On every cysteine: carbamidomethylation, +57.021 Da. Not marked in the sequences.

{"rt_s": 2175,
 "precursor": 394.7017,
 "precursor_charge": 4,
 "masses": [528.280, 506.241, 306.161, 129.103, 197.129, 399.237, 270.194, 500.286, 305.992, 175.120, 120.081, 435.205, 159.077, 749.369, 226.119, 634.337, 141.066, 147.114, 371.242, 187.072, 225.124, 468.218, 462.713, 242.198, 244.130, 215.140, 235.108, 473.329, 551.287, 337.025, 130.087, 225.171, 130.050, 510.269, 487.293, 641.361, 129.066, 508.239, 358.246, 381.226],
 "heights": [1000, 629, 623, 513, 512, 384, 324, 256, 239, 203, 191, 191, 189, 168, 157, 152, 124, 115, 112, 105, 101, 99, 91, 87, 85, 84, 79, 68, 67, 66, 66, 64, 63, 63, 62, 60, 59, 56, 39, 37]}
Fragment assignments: 528.280 (b4) | 506.241 (y4) | 306.161 (y2) | 399.237 (b3) | 270.194 (b2) | 500.286 (a4) | 175.120 (y1) | 435.205 (y3) | 159.077 (internal DA-CO) | 749.369 (y6) | 634.337 (y5) | 371.242 (a3) | 187.072 (internal DA) | 468.218 (y8^2) | 242.198 (a2) | 244.130 (internal DK) | 510.269 (b4-H2O) | 641.361 (b5) | 381.226 (b3-H2O)
Best hit: RLEELDADKAEMR, 0.99
Modified residues: none; Calculated mass: 1574.7723 Da; Precursor mass error: +3.4 ppm; Matched intensity: 63%; Source protein: ATP-binding cassette sub-family F member 2 (ABCF2, Q9UG63); Residues: 195-207; Stretches of unproven order: R1-L2, D6-A7

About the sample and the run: organism=Homo sapiens. Acquired with HCD fragmentation.